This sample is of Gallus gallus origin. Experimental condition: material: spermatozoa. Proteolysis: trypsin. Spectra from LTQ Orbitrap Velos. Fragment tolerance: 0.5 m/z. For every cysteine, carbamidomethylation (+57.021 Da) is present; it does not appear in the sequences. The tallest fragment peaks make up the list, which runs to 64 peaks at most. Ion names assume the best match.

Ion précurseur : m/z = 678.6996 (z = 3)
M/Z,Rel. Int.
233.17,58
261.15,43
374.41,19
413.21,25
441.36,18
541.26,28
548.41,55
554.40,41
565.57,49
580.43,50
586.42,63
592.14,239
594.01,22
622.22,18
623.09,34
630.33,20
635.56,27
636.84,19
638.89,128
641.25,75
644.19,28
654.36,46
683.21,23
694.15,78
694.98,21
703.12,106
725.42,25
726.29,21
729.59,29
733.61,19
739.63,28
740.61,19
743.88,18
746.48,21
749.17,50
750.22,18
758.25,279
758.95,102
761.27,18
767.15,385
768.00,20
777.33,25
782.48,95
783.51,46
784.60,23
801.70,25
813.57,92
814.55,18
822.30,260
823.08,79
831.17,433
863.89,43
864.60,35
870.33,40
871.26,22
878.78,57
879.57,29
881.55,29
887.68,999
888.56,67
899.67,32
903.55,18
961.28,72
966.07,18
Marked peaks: 413.21 y3, 541.26 y4, 654.36 y5, 725.42 y6, 782.48 y7, 881.55 y8, 638.89 y11 2+, 703.12 y12 2+, 767.15 y13 2+, 831.17 y14 2+, 887.68 y15 2+, 592.14 y15 3+, 261.15 b2, 630.33 b5, 233.17 a2, 758.25 b6 or y13-H2O 2+, 822.30 y14-H2O 2+ or y14-NH3 2+, 783.51 y7 isotope
Sequence: LFLQQQFTFVGALQHTR (0.99)
Calculated mass: 2033.0847 Da
Share of listed intensity explained: 66%
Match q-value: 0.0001
Observed mass: 2033.077 Da
Stretches of unproven order: L1-F2, F7-F9, H15-R17